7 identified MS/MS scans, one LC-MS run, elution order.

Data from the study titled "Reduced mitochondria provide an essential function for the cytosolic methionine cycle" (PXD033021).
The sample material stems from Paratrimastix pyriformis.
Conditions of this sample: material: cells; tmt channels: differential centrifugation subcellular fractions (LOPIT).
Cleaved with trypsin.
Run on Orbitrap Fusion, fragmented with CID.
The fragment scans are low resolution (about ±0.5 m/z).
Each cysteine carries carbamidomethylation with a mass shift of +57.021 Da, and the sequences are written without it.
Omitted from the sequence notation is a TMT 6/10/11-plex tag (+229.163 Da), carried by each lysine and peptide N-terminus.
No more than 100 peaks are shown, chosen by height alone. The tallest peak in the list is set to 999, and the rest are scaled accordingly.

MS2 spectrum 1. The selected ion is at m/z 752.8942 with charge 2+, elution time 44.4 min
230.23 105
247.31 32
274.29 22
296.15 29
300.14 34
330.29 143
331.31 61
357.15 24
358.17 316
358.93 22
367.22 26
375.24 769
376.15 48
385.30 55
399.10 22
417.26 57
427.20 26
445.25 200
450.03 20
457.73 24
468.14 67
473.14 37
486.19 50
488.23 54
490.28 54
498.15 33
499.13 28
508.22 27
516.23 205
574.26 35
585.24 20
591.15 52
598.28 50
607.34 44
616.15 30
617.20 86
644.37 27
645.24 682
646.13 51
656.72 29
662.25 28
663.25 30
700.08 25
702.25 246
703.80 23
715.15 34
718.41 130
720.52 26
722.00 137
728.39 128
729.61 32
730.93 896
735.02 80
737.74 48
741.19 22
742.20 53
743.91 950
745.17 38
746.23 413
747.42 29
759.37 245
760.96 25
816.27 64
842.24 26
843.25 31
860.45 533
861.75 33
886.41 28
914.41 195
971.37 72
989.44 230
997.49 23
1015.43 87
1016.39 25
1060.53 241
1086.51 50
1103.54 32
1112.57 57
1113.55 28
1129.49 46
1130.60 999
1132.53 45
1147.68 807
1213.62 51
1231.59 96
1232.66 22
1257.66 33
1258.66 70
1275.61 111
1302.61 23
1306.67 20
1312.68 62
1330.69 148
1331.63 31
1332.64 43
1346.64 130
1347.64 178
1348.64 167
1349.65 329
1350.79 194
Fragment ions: 274.29 y2 +VR; 375.24 y3 +T; 490.28 y4 +D; 662.25 y6 +AT; 759.37 y7 +P; 860.45 y8 +T; 989.44 y9 +E; 1060.53 y10 +A; 1147.68 y11 +S; 358.17 b1 +Q; 445.25 b2 +S; 516.23 b3 +A; 645.24 b4 +E; 746.23 b5 +T; 914.41 b7 +PA; 1015.43 b8 +T; 1130.60 b9 +D; 1231.59 b10 +T; 1330.69 b11 +V; 644.37 y6-H2O; 971.37 y9-H2O; 1129.49 y11-H2O; 427.20 b2-H2O; 728.39 b5-H2O; 997.49 b8-H2O; 1112.57 b9-H2O; 1213.62 b10-H2O; 1312.68 b11-H2O; 330.29 a1; 417.26 a2; 488.23 a3; 718.41 a5; 886.41 a7; 1302.61 a11; 743.91 precursor-H2O^2; 376.15 y3 iso1; 646.13 b4 iso1; 747.42 b5 iso1; 1016.39 b8 iso1; 1232.66 b10 iso1; 1331.63 b11 iso1
Sequence: QSAETPATDTVR (very high)
Molecular formula: C59[13C]4H106N17[15N]O24; Calculated mass: 1503.7732 Da; Error: +0.4 ppm; Share of listed intensity explained: 66%

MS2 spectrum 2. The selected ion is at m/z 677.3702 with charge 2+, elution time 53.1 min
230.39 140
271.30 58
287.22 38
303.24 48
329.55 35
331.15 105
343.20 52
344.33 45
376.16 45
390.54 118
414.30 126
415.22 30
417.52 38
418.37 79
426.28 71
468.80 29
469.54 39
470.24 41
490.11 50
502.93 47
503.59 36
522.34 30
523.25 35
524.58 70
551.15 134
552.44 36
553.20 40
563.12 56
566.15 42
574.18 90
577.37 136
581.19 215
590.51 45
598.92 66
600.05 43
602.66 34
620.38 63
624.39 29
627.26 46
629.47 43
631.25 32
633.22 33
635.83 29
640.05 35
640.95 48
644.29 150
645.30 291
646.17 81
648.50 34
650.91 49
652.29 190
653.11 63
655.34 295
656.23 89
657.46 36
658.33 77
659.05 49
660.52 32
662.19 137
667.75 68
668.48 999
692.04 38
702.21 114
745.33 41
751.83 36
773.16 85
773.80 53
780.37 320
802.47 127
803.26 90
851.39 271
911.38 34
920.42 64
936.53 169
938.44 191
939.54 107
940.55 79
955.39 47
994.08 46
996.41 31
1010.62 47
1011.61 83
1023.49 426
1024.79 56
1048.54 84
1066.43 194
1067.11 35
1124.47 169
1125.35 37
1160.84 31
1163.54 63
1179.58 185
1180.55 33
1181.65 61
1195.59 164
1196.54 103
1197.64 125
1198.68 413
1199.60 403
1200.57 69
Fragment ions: 574.18 y5; 702.21 y6 +Q; 936.53 y8 +YA; 1023.49 y9 +S; 331.15 b1 +T; 581.19 b3 +SY; 652.29 b4 +A; 780.37 b5 +Q; 851.39 b6 +A; 938.44 b7 +S; 1066.43 b8 +Q; 1179.58 b9 +L; 920.42 b7-H2O; 1048.54 b8-H2O; 303.24 a1; 553.20 a3; 624.39 a4; 668.48 precursor-H2O^2; 653.11 b4 iso1; 939.54 b7 iso1; 1180.55 b9 iso1
Sequence: TSYAQASQLR (very high)
Molecular formula: C55[13C]4H97N16[15N]O19; Calculated mass: 1352.7251 Da; Error: +0.5 ppm; Share of listed intensity explained: 39%

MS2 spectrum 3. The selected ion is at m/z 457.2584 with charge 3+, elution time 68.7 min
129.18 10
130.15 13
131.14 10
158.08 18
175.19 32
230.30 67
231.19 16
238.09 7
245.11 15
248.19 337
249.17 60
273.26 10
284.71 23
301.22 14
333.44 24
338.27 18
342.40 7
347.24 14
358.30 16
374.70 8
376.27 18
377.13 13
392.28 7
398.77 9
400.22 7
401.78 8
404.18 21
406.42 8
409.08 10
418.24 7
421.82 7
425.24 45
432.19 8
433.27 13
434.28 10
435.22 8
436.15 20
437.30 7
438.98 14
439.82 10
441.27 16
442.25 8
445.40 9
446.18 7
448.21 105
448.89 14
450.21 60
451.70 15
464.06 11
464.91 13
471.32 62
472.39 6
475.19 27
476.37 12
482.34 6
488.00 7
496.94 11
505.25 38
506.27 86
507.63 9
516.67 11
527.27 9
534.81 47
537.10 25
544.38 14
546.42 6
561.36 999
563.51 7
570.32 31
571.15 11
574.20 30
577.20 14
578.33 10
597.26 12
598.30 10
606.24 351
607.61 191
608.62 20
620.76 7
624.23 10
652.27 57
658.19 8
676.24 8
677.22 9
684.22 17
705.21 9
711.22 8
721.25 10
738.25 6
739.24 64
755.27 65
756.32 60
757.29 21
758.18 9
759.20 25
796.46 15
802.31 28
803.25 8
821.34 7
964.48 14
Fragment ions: 175.19 y1 +R; 475.19 y3 +HY; 574.20 y4 +V; 802.31 y6 +PM; 450.21 y7^2 +P; 506.27 y8^2 +L; 471.32 b2 +QL; 448.21 b6^2; 472.39 b2 iso1; 476.37 y3 iso1; 803.25 y6 iso1
Sequence: QLPPMVHYR (high)
Molecular formula: C60[13C]4H101N16[15N]O14S; Calculated mass: 1368.7539 Da; Error: -0.4 ppm; Share of listed intensity explained: 12%

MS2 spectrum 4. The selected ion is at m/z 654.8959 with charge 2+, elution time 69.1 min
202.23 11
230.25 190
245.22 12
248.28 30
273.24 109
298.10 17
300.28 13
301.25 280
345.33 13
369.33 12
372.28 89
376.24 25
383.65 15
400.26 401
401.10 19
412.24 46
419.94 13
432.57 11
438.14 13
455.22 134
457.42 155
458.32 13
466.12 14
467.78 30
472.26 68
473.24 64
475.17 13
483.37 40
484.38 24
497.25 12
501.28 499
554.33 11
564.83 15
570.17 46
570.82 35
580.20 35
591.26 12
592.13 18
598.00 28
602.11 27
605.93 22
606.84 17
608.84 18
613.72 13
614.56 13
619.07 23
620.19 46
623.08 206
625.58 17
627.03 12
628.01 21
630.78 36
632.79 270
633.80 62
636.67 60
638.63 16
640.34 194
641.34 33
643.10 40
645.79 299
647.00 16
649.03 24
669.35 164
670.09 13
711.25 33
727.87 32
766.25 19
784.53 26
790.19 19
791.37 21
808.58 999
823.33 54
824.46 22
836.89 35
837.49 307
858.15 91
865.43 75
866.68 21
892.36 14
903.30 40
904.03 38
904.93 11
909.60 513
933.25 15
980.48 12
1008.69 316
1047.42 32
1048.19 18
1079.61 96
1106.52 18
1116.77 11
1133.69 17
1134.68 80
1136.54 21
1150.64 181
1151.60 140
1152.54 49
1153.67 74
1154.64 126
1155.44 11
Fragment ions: 472.26 y4; 640.34 y6 +PA; 808.58 y8 +PA; 909.60 y9 +T; 1008.69 y10 +V; 301.25 b1 +A; 400.26 b2 +V; 501.28 b3 +T; 669.35 b5 +PA; 837.49 b7 +PA; 1134.68 b10 +PLS; 791.37 y8-NH3; 483.37 b3-H2O; 273.24 a1; 372.28 a2; 455.22 y4-NH3 or y9^2; 645.79 precursor-H2O^2; 401.10 b2 iso1; 641.34 y6 iso1
Sequence: AVTPAPAPLSR (very high)
Molecular formula: C56[13C]4H102N15[15N]O16; Calculated mass: 1307.7764 Da; Error: +0.6 ppm; Share of listed intensity explained: 58%

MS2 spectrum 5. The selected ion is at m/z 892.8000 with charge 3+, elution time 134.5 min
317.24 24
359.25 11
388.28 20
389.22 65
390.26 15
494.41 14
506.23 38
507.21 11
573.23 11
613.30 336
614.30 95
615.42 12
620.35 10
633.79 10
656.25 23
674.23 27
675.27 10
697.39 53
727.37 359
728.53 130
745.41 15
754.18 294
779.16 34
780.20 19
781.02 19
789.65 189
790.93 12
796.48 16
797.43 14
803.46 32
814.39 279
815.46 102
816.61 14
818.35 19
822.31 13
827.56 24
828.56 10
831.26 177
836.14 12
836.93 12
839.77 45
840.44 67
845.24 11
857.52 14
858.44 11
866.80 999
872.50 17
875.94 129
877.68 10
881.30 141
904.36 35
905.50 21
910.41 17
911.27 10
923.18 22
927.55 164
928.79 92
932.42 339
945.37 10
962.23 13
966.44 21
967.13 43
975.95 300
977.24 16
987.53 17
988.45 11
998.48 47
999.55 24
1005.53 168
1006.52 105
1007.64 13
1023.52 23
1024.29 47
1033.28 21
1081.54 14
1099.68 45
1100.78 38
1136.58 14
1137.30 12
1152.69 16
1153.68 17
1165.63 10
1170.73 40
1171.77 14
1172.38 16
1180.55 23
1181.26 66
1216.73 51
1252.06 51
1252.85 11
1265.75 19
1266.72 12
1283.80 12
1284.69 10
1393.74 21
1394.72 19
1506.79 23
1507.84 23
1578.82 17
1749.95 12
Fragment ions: 317.24 y3 +AAR; 613.30 y6 +PQA; 727.37 y7 +N; 814.39 y8 +S; 927.55 y9 +L; 998.48 y10 +A; 1099.68 y11 +T; 1170.73 y12 +A; 506.23 b2 +EF; 674.23 b4 +PA; 803.46 b5 +E; 904.36 b6 +T; 1005.53 b7 +T; 1506.79 b11; 754.18 b11^2; 789.65 b12^2 +A; 875.94 b14^2 +TA; 932.42 b15^2 +L; 975.95 b16^2 +S; 1180.55 b20^2; 827.56 y16-H2O^2; 656.25 b4-H2O; 866.80 b14-H2O^2; 923.18 b15-H2O^2; 966.44 b16-H2O^2; 1023.52 b17-H2O^2; 831.26 b13-H2O^2 or b13-NH3^2; 507.21 b2 iso1; 614.30 y6 iso1; 675.27 b4 iso1; 728.53 y7 iso1; 815.46 y8 iso1; 905.50 b6 iso1; 999.55 y10 iso1; 1006.52 b7 iso1; 1100.78 y11 iso1; 1171.77 y12 iso1; 1507.84 b11 iso1
Sequence: EFPAETTPYQIATALSNPQAAAR (very high)
Molecular formula: C116[13C]4H187N30[15N]O38; Calculated mass: 2675.3758 Da; Error: +0.9 ppm; Share of listed intensity explained: 77%

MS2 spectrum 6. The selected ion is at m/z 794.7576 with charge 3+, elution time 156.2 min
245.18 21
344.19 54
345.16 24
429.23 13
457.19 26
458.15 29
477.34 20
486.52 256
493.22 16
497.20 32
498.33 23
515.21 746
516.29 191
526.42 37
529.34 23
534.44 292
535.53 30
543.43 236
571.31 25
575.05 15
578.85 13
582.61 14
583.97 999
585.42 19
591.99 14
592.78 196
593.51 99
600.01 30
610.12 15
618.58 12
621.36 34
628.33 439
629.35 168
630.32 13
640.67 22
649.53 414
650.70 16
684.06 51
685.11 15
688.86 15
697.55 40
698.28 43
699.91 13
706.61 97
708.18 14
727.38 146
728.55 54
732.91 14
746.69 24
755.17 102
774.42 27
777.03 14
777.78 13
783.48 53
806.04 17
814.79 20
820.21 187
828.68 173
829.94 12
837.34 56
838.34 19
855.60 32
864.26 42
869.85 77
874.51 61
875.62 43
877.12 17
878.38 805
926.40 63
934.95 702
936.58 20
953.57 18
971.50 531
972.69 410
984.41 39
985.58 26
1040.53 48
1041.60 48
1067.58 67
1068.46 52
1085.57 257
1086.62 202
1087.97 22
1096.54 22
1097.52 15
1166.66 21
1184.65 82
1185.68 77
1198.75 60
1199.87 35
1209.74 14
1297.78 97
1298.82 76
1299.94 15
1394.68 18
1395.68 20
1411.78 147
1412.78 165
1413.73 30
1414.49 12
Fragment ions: 515.21 y4; 628.33 y5 +L; 727.38 y6 +V; 874.51 y7 +F; 971.50 y8 +P; 486.52 y8^2; 543.43 y9^2 +N; 1198.75 y10 +L; 600.01 y10^2; 621.36 b3 +YEV; 837.34 b5 +SE; 984.41 b6 +F; 1184.65 b8 +TV; 592.78 b8^2; 1411.78 b10 +LN; 706.61 b10^2; 755.17 b11^2 +P; 828.68 b12^2 +F; 878.38 b13^2 +V; 934.95 b14^2 +L; 497.20 y4-H2O; 1166.66 b8-H2O; 649.53 y11^2 or b9^2; 1085.57 b7 or y9; 1297.78 y11 or b9; 516.29 y4 iso1; 629.35 y5 iso1; 728.55 y6 iso1; 838.34 b5 iso1; 875.62 y7 iso1; 972.69 y8 iso1; 985.58 b6 iso1; 1185.68 b8 iso1; 1199.87 y10 iso1
Sequence: YEVSEFTVLNPFVLPNER (very high)
Molecular formula: C108[13C]4H169N24[15N]O32; Calculated mass: 2381.2470 Da; Error: +1.7 ppm; Share of listed intensity explained: 66%

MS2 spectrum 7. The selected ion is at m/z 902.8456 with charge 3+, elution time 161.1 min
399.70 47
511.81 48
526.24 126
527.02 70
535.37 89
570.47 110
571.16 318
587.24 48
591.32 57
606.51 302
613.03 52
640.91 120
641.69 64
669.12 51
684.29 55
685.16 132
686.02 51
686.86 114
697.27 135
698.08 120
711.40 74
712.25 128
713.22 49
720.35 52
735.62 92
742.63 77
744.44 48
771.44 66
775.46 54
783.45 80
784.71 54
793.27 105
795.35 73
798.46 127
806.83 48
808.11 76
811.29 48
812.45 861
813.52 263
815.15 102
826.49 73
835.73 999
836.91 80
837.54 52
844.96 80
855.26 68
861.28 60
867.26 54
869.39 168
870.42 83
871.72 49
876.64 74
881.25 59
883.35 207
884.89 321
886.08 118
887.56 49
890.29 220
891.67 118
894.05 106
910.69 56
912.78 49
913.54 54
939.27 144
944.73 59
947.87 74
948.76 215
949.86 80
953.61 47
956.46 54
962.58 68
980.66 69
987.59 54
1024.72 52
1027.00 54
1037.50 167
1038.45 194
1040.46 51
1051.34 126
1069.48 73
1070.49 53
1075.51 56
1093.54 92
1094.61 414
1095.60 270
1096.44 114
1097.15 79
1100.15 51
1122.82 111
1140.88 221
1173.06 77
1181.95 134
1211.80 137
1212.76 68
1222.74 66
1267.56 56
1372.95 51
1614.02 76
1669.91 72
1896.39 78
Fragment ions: 587.24 y5; 812.45 y7 +PQ; 883.35 y8 +A; 1037.50 y10 +PG; 1094.61 y11 +G; 1222.74 y12 +Q; 685.16 b5; 798.46 b6 +L; 869.39 b7 +A; 956.46 b8 +S; 1069.48 b9 +L; 535.37 b9^2; 1140.88 b10 +A; 571.16 b10^2; 1211.80 b11 +A; 606.51 b11^2; 686.86 b12^2 +C; 1669.91 b15 +LQG; 835.73 b15^2; 697.27 y6-H2O; 795.35 y7-NH3; 686.02 b5 iso1; 813.52 y7 iso1; 870.42 b7 iso1; 1070.49 b9 iso1; 1095.60 y11 iso1; 1212.76 b11 iso1
Sequence: ATGILLASLAACLQGPGAPQAEVLR (very high)
Molecular formula: C116[13C]4H205N32[15N]O35S; Calculated mass: 2705.5101 Da; Error: +1.8 ppm; Share of listed intensity explained: 48%